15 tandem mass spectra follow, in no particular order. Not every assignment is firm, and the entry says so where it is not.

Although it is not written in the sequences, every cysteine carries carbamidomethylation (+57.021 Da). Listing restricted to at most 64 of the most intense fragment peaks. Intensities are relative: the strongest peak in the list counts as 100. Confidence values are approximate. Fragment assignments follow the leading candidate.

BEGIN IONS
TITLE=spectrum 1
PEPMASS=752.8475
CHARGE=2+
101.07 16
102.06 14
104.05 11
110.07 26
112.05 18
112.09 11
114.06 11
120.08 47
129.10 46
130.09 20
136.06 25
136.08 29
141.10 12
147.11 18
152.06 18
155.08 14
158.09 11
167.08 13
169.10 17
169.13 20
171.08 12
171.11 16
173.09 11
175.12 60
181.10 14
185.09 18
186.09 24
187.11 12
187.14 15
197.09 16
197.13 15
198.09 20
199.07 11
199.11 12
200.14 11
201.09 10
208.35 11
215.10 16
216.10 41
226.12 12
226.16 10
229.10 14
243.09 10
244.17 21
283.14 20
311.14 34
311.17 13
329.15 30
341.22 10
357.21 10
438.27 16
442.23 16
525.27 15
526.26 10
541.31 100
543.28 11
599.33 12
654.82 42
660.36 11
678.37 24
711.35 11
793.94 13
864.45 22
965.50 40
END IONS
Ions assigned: 175.12: y1 +R | 114.06: b1 +(+42.01)-A | 215.10: b2 +T | 329.15: b3 +N | 442.23: b4 +I | 543.28: b5 +T | 158.09: y1-17 | 541.31: y5-98 | 678.37: y6-98 | 864.45: y7-98 | 965.50: y8-98 | 197.09: b2-18 | 311.14: b3-18 | 525.27: b5-18 | 526.26: b5-17 | 711.35: b6-18 | 187.11: a2 | 110.07: immonium H | 112.09: immonium R-17
Sequence: (+42.01)-ATNITWHPSLS(+79.97)R - possible; alternatively (+42.01)-ATNITWHPS(+79.97)LSR - possible
Same sequence; the site is what is uncertain.
Source protein: Adenylyl-sulfate kinase (NCU09896, Q7S203)
Precursor neutral mass: 1503.680 Da

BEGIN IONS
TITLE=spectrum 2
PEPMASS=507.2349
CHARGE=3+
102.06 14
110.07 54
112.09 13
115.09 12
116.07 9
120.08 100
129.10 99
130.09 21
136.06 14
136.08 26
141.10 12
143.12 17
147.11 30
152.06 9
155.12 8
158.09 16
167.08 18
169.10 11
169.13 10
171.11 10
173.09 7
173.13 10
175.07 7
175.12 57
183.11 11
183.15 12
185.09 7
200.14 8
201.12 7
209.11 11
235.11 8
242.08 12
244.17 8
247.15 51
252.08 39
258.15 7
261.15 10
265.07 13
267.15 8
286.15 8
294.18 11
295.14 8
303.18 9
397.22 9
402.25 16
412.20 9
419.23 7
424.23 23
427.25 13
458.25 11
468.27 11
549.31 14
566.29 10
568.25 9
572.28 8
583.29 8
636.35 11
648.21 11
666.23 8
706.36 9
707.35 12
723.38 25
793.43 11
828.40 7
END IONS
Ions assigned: 175.12: y1 +R | 303.18: y2 +Q | 402.25: y3 +V | 549.31: y4 +F | 636.35: y5 +S | 723.38: y6 +S | 158.09: y1-17 | 286.15: y2-17 | 706.36: y6-17 | 412.20: b4-98 | 666.23: b6-18 | 102.06: immonium E | 112.09: immonium R-17 | 120.08: immonium F
Sequence: RGS(+79.97)ESSISSFVQR - possible; alternatively RGSES(+79.97)SISSFVQR - unlikely; alternatively RGSESS(+79.97)ISSFVQR - unlikely
Same sequence; the site is what is uncertain.
Source protein: Uncharacterized protein (NCU07359, Q7S0Q0)
Precursor neutral mass: 1518.683 Da

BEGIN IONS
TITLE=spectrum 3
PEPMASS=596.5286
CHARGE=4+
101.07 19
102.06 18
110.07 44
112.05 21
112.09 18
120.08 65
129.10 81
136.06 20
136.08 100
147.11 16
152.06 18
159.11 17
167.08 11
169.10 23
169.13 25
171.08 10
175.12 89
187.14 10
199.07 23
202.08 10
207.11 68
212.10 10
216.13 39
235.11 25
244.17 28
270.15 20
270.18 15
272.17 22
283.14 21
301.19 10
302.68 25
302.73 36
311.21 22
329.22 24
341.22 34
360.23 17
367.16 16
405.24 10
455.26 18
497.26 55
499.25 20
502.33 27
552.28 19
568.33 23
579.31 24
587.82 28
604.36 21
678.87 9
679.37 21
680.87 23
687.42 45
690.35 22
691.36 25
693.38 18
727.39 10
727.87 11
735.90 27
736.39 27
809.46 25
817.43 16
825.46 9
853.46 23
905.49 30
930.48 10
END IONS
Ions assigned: 175.12: y1 +R | 502.33: y4 +TLL | 687.42: y6 +GQ | 587.82: y12^2 | 579.31: y12-17^2 | 101.07: immonium Q | 110.07: immonium H | 112.09: immonium R-17
Sequence: LGHGS(+79.97)SLRGS(+79.97)PSASNGAGQTLLR - unlikely; alternatively LGHGSS(+79.97)LRGS(+79.97)PSASNGAGQTLLR - unlikely; alternatively LGHGSSLRGS(+79.97)PS(+79.97)ASNGAGQTLLR - unlikely; alternatively LGHGSSLRGS(+79.97)PSAS(+79.97)NGAGQTLLR - unlikely
Same sequence; the site is what is uncertain.
Precursor neutral mass: 2382.085 Da

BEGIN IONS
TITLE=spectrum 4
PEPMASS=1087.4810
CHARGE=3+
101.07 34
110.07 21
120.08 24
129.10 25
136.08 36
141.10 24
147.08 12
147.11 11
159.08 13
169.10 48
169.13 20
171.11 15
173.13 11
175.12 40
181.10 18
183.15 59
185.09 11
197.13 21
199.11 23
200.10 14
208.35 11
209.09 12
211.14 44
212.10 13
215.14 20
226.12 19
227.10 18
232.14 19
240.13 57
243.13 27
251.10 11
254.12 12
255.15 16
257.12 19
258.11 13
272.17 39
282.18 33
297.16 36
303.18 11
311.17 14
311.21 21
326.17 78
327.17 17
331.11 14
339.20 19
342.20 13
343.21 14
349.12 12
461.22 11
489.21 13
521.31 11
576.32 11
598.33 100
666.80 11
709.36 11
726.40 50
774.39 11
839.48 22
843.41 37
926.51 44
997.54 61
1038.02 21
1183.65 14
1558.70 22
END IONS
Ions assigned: 175.12: y1 +R | 272.17: y2 +P | 343.21: y3 +A | 598.33: y6 +PAS | 726.40: y7 +Q | 839.48: y8 +L | 926.51: y9 +S | 997.54: y10 +A | 1183.65: y12 +SV | 774.39: b7 | 255.15: y2-17 | 709.36: y7-17 | 297.16: internal QPA | 326.17: internal DPL | 339.20: internal LQP | 101.07: immonium Q | 120.08: immonium F | 136.08: immonium Y
Sequence: LAQADQFSDDSDTDPLDY(+79.97)SVASLQPASAPR - possible; alternatively LAQADQFS(+79.97)DDSDTDPLDYSVASLQPASAPR - unlikely; alternatively LAQADQFSDDS(+79.97)DTDPLDYSVASLQPASAPR - unlikely; alternatively LAQADQFSDDSDT(+79.97)DPLDYSVASLQPASAPR - unlikely
Same sequence; the site is what is uncertain.
Source protein: Phosphatidylinositol 4-kinase (NCU04355, Q7RW65)
Precursor neutral mass: 3259.421 Da

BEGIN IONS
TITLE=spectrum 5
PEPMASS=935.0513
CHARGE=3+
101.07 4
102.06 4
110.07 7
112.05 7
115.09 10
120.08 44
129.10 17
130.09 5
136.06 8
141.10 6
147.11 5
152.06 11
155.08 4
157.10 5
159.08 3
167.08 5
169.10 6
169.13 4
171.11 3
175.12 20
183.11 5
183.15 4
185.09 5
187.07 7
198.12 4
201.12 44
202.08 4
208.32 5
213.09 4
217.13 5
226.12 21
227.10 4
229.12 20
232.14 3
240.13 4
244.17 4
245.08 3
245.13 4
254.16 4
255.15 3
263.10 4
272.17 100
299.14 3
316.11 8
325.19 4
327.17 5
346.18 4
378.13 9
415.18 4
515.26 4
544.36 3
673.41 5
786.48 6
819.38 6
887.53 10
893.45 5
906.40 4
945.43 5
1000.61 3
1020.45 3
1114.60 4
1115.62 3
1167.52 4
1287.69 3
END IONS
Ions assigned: 175.12: y1 +R | 272.17: y2 +P | 515.26: y5 +AGD | 945.43: y9 | 229.12: b2 +DL | 254.16: y2-18 | 255.15: y2-17 | 201.12: a2 | 159.08: internal DA-28 | 185.09: internal DP-28 | 187.07: internal DA | 213.09: internal DP | 245.08: internal ED | 263.10: internal FD | 378.13: internal FDD | 415.18: internal DLDA | 102.06: immonium E | 120.08: immonium F
Sequence: DLFDDIS(+79.97)ENEDEDKLSDLDAGDPR - possible; alternatively DLFDDISENEDEDKLS(+79.97)DLDAGDPR - unlikely
Same sequence; the site is what is uncertain.
Precursor neutral mass: 2802.132 Da

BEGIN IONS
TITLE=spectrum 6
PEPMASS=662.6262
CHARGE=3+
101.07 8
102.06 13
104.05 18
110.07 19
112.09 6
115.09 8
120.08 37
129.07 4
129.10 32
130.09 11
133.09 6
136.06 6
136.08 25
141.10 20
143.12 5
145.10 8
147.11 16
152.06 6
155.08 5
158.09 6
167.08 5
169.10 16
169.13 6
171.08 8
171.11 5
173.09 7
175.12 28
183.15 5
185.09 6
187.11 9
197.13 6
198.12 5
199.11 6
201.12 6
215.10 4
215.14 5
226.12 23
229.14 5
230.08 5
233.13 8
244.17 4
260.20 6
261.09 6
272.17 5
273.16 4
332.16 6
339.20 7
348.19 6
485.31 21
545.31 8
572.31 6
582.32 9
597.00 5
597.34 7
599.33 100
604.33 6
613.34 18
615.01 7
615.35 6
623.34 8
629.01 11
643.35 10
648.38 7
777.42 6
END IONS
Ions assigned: 147.11: y1 +K | 260.20: y2 +I | 485.31: y4 +PQ | 777.42: y6 +EY | 129.10: y1-18 | 130.09: y1-17 | 169.10: b2-98 | 332.16: b3-98 | 101.07: immonium Q | 102.06: immonium E | 104.05: immonium M | 136.08: immonium Y
Sequence: S(+79.97)VYSSTMELMEYPQIK - possible; alternatively SVYSS(+79.97)TMELMEYPQIK - unlikely; alternatively SVYSST(+79.97)MELMEYPQIK - unlikely; alternatively SVYS(+79.97)STMELMEYPQIK - unlikely
Same sequence; the site is what is uncertain.
Source protein: Probable ATP-citrate synthase subunit 1 (B14D6.310, Q8X097)
Precursor neutral mass: 1984.857 Da

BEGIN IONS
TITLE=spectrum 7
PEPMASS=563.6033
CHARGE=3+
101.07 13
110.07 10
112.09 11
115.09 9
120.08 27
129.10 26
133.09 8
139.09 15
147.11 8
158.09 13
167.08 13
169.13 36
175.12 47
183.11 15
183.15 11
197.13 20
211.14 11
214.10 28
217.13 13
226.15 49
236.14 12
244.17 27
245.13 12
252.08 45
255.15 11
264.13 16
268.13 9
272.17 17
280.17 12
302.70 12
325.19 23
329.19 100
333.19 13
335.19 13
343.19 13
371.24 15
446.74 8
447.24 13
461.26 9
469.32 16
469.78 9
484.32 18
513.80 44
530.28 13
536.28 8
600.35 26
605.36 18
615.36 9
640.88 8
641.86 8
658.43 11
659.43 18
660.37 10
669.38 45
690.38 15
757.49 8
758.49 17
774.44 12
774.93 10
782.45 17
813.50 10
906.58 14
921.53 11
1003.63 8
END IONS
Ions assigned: 175.12: y1 +R | 272.17: y2 +P | 371.24: y3 +V | 484.32: y4 +I | 615.36: y5 +M | 211.14: b2 +LP | 158.09: y1-17 | 255.15: y2-17 | 280.17: b3-98 | 183.15: a2 | 112.09: immonium R-17
Sequence: LPS(+79.97)RKS(+79.97)SGTMIVPR - unlikely; alternatively LPSRKS(+79.97)S(+79.97)GTMIVPR - unlikely; alternatively LPS(+79.97)RKSS(+79.97)GTMIVPR - unlikely; alternatively LPSRKS(+79.97)SGT(+79.97)MIVPR - unlikely
Same sequence; the site is what is uncertain.
Precursor neutral mass: 1687.788 Da

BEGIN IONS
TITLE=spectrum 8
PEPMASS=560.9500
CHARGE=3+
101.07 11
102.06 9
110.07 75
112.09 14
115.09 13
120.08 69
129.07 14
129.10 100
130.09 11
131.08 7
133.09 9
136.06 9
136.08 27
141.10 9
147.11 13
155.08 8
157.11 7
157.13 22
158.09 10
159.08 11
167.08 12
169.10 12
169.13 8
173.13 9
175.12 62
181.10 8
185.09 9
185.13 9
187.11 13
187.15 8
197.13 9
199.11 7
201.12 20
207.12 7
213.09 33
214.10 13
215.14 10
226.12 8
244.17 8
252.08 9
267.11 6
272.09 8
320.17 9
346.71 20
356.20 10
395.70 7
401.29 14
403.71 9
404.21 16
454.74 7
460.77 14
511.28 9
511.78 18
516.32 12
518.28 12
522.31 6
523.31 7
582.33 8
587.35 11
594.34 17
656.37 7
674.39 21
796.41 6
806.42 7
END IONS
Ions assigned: 175.12: y1 +R | 401.29: y3 +LL | 516.32: y4 +D | 587.35: y5 +A | 674.39: y6 +S | 185.13: b2 +AL | 522.31: b5 +SIH | 157.11: y1-18 | 158.09: y1-17 | 656.37: y6-18 | 796.41: y13-18^2 | 157.13: a2 | 244.17: a3 | 102.06: immonium E | 110.07: immonium H | 112.09: immonium R-17 | 136.08: immonium Y
Sequence: ALSIHEY(+79.97)LSADLLR - possible; alternatively ALS(+79.97)IHEYLSADLLR - possible
Same sequence; the site is what is uncertain.
Source protein: Succinate--CoA ligase [ADP-forming] subunit beta, mitochondrial (tca-9, Q9P567)
Precursor neutral mass: 1679.828 Da

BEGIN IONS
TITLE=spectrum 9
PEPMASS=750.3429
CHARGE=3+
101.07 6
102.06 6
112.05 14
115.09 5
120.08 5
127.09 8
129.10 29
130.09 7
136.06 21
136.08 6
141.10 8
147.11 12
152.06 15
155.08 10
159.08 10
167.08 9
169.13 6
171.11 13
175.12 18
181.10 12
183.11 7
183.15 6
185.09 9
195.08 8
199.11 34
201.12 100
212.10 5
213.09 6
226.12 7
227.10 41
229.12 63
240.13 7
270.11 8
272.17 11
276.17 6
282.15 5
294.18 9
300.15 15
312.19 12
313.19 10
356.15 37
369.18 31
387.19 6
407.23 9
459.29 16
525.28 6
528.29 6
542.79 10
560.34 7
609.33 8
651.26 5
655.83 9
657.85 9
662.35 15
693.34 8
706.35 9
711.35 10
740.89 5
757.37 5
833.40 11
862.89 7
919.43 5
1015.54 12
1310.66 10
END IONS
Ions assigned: 147.11: y1 +K | 459.29: y4 +PSK | 560.34: y5 +T | 1015.54: y9 | 229.12: b2 +DL | 300.15: b3 +A | 387.19: b4 +S | 129.10: y1-18 | 130.09: y1-17 | 542.79: y10-98^2 | 1310.66: y12-98 | 655.83: y12-98^2 | 833.40: y15-98^2 | 282.15: b3-18 | 369.18: b4-18 | 201.12: a2 | 313.19: internal PSK | 356.15: internal PEE | 101.07: immonium Q | 102.06: immonium E
Sequence: DLASVPEEPES(+79.97)PTEQTPSKK - confident
Mods: phosphorylation on S11
Cleavages seen: 7 of 19
Source protein: Origin recognition complex subunit 2 (NCU01370, Q1K711)
Precursor neutral mass: 2248.007 Da
Stretches of unproven order: D1-L2, V5-S11, P12-Q15, P17-K19

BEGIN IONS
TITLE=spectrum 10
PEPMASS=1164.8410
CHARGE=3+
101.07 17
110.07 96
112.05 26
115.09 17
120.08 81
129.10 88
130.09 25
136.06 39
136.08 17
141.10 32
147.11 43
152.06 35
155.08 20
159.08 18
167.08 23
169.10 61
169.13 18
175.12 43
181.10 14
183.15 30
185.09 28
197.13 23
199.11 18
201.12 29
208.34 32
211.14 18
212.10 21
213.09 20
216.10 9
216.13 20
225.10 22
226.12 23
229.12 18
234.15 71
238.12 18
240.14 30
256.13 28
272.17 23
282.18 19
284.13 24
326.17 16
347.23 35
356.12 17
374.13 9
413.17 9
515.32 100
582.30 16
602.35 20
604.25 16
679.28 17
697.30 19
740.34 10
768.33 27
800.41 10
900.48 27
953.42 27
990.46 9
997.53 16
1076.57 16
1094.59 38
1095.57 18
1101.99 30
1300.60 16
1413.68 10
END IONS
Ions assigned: 147.11: y1 +K | 234.15: y2 +S | 347.23: y3 +L | 515.32: y5 +PA | 602.35: y6 +S | 374.13: b4 | 697.30: b7 +VSH | 768.33: b8 +A | 953.42: b10 +NA | 1300.60: b13 +FSL | 1413.68: b14 +L | 990.46: b20^2 | 129.10: y1-18 | 130.09: y1-17 | 216.13: y2-18 | 201.12: y4-17^2 | 900.48: y10-98 | 997.53: y11-98 | 1094.59: y12-98 | 356.12: b4-18 | 679.28: b7-18 | 1101.99: b23-98^2 | 141.10: internal PA-28 | 155.08: internal PG | 159.08: internal SA | 167.08: internal PS-18 | 169.10: internal PA | 185.09: internal PS | 225.10: internal SH | 238.12: internal PSA-18 | 256.13: internal PSA | 282.18: internal PAL | 110.07: immonium H | 120.08: immonium F
Sequence: GNDSVSHANAFSLLADAGDHPGS(+79.97)PPSAS(+79.97)ASPALSK - possible; alternatively GNDSVSHANAFSLLADAGDHPGS(+79.97)PPS(+79.97)ASASPALSK - unlikely; alternatively GNDSVSHANAFSLLADAGDHPGS(+79.97)PPSASAS(+79.97)PALSK - unlikely
Same sequence; the site is what is uncertain.
Source protein: MIF4G domain-containing protein (NCU07868, U9WGE0)
Precursor neutral mass: 3491.501 Da

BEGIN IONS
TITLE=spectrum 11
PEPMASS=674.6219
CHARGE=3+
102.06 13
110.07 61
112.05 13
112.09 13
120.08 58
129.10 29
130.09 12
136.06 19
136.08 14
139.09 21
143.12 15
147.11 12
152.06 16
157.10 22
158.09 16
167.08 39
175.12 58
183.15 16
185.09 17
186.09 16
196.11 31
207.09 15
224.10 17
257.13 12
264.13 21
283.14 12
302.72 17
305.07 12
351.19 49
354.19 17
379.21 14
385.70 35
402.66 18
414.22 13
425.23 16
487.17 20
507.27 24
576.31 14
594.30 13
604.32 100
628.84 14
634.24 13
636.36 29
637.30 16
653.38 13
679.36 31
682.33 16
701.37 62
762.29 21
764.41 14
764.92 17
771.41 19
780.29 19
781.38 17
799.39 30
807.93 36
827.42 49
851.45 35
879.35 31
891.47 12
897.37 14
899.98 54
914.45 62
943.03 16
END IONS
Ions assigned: 175.12: y1 +R | 379.21: y3 +GF | 507.27: y5 +GA | 604.32: y6 +P | 701.37: y7 +P | 351.19: y7^2 | 305.07: b2 +HS(+79.97) | 158.09: y1-17 | 385.70: y8-98^2 | 827.42: y9-98 | 414.22: y9-98^2 | 914.45: y10-98 | 207.09: b2-98 | 487.17: b4-18 | 634.24: b5-18 | 799.39: b8-98 | 879.35: b8-18 | 186.09: internal GAG | 283.14: internal PGAG | 110.07: immonium H | 112.09: immonium R-17 | 120.08: immonium F
Sequence: HS(+79.97)ISFTSGLSGS(+79.97)PPGAGFR - probable
Mods: phosphorylation on S2 and phosphorylation on S12
Cleavages seen: 6 of 18
Source protein: Uncharacterized protein (NCU02526, Q7SHT7)
Precursor neutral mass: 2020.844 Da
Stretches of unproven order: H1-S2, I3-S12, G15-A16, G17-F18

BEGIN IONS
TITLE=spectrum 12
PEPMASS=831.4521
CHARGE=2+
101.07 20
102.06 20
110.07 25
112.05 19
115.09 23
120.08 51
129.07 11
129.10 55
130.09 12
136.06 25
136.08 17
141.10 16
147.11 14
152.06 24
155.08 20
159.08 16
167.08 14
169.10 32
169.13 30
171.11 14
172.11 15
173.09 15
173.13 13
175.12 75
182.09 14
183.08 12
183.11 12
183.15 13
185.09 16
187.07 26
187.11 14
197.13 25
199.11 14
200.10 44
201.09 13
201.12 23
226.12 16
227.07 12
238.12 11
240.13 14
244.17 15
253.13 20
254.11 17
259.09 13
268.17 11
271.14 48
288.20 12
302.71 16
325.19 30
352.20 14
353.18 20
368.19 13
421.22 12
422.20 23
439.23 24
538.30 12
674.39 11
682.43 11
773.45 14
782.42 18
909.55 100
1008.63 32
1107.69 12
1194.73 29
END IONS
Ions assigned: 175.12: y1 +R | 288.20: y2 +I | 200.10: b2 +QA | 271.14: b3 +A | 909.55: y9-98 | 1008.63: y10-98 | 1107.69: y11-98 | 1194.73: y12-98 | 182.09: b2-18 | 183.08: b2-17 | 253.13: b3-18 | 254.11: b3-17 | 352.20: b4-18 | 353.18: b4-17 | 439.23: b5-18 | 538.30: b6-18 | 101.07: a1 | 172.11: a2
Sequence: QAAVSVVPTAS(+79.97)ALVIR - likely; alternatively QAAVSVVPT(+79.97)ASALVIR - unlikely
Same sequence; the site is what is uncertain.
Source protein: Large ribosomal subunit protein uL11 (rpl-12, Q9C285)
Precursor neutral mass: 1660.890 Da

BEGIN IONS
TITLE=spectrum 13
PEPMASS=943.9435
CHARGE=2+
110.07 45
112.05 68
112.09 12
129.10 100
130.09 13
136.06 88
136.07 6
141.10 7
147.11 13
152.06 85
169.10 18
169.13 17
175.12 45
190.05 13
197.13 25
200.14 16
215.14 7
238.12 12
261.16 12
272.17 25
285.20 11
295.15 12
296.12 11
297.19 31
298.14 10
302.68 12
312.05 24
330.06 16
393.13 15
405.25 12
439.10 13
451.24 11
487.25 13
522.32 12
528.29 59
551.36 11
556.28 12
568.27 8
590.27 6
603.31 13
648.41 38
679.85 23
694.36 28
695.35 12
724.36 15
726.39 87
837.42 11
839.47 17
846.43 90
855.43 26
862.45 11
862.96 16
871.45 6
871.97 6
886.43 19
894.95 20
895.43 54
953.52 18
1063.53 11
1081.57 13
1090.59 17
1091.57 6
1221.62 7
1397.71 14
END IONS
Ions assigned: 175.12: y1 +R | 528.29: y5 | 726.39: y7 +PT | 839.47: y8 +L | 953.52: y9 +N | 1081.57: y10 +Q | 568.27: b5 | 679.85: y13-98^2 | 1063.53: b10-98 | 215.14: a2 | 894.95: parent-98^2 | 110.07: immonium H | 112.09: immonium R-17
Sequence: IESTHS(+79.97)AQNLPTPGAQR - confident
Mods: phosphorylation on S6
Cleavages seen: 7 of 16
Source protein: Phospholipid-transporting ATPase (NCU07443, Q7SF11)
Precursor neutral mass: 1885.872 Da
Stretches of unproven order: I1-H5, S6-A7, P11-T12, P13-Q16

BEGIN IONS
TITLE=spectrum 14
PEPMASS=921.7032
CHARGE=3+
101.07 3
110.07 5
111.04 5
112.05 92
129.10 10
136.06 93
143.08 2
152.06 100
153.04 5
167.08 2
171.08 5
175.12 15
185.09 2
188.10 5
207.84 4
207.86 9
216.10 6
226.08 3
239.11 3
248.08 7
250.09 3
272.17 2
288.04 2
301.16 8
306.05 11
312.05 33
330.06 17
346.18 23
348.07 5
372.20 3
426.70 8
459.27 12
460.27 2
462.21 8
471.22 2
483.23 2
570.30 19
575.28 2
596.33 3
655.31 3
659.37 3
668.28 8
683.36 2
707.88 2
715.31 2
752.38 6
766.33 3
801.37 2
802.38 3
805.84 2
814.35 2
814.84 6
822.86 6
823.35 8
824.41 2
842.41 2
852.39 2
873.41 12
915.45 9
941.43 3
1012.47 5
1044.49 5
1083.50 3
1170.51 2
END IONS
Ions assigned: 175.12: y1 +R | 668.28: y6 | 239.11: b2 +HT | 655.31: b6 | 941.43: b9 +QSA | 471.22: b9^2 | 1012.47: b10 +A | 1083.50: b11 +A | 301.16: y3-98 | 372.20: y4-98 | 570.30: y6-98 | 842.41: y9-98 | 1044.49: y11-98 | 852.39: b8-18 | 426.70: b8-18^2 | 462.21: b9-18^2 | 805.84: b17-98^2 | 101.07: immonium Q | 110.07: immonium H
Sequence: HTSISEQSAAAAQDS(+79.97)GSDNGTPTAGS(+79.97)R - likely; alternatively HTSISEQSAAAAQDSGS(+79.97)DNGTPTAGS(+79.97)R - unlikely
Same sequence; the site is what is uncertain.
Source protein: RanBD1 domain-containing protein (NCU16888, V5IPH6)
Precursor neutral mass: 2762.088 Da

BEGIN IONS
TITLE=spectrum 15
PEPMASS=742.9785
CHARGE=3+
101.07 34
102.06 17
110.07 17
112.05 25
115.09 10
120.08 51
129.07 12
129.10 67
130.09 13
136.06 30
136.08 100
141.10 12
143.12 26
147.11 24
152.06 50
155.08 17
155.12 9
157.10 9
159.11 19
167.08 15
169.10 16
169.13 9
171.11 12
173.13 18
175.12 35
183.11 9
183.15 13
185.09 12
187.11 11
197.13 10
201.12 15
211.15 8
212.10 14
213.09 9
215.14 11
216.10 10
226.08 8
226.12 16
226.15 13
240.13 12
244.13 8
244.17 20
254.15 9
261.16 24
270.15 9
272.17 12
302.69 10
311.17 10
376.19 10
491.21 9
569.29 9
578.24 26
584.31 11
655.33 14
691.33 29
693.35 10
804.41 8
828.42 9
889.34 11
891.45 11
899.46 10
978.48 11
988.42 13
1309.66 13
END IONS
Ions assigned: 147.11: y1 +K | 261.16: y2 +N | 376.19: y3 +D | 491.21: y4 +D | 578.24: y5 +S | 691.33: y6 +I | 804.41: y7 +I | 891.45: y8 +S | 978.48: y9 +S | 187.11: b2 +SV | 129.10: y1-18 | 130.09: y1-17 | 244.13: y2-17 | 169.10: b2-18 | 889.34: b8-98 | 988.42: b9-98 | 159.11: a2 | 110.07: immonium H | 136.08: immonium Y
Sequence: SVS(+79.97)THS(+79.97)LDVYSSIISDDNK - unlikely; alternatively S(+79.97)VSTHS(+79.97)LDVYSSIISDDNK - unlikely; alternatively S(+79.97)VS(+79.97)THSLDVYSSIISDDNK - unlikely; alternatively SVST(+79.97)HS(+79.97)LDVYSSIISDDNK - unlikely
Same sequence; the site is what is uncertain.
Precursor neutral mass: 2225.914 Da

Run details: The sample originates from Neurospora crassa. Proteolytic enzyme: trypsin. What were the spectra measured on? Q Exactive.